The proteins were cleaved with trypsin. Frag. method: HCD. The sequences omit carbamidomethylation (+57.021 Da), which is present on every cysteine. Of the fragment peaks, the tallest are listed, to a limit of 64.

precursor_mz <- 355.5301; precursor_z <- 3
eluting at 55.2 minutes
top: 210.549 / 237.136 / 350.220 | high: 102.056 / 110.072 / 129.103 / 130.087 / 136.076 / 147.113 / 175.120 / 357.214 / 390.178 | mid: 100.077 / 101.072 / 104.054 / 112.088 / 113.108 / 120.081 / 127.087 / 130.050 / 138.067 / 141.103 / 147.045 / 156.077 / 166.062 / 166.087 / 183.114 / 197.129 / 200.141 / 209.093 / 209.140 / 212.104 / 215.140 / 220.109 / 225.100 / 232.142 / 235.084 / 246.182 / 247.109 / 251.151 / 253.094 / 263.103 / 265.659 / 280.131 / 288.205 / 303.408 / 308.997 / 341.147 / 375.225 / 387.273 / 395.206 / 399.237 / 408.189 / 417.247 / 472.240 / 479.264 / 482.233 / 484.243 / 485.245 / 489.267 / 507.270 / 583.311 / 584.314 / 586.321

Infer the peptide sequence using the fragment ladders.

The neutral mass calculated from the precursor m/z 355.5301 and charge 3+ is 1063.568 Da.

From a start of water plus a proton (19.018), the y ions read from the C-terminal end:
y1 147.113: +128.095 = K
y2 246.182: +99.069 = V
y3 375.225: +129.043 = E
y4 489.267: +114.042 = N
y5 586.321: +97.054 = P
End of the y ladder to MH+: 478.25 = a stretch of undetermined residues

From the N-terminus, the b series, with one proton (1.007) as its origin:
b2 237.136: +236.129 = perhaps H + V (order unknown)
b3 350.220: +113.084 = L/I
b4 479.264: +129.044 = E

From these steps alone: (236.129 Da)LEPNEVK. Read L as L or I.

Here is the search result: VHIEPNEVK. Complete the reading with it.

236.129 Da is VH, whose residues add up to 236.127.
The whole peptide comes to 1063.566 Da, against 1063.568 measured.

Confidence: confident
Peak labels: b2 = 237.136; b3 = 350.220; H immonium = 110.072; y1 = 147.113; y1-18 = 129.103; y1-17 = 130.087; y3-18 = 357.214; E immonium = 102.056; b4 = 479.264; y2 = 246.182; y4 = 489.267; y4-17 = 472.240; y5 = 586.321; a2 = 209.140; y3 = 375.225; internal EPN = 341.147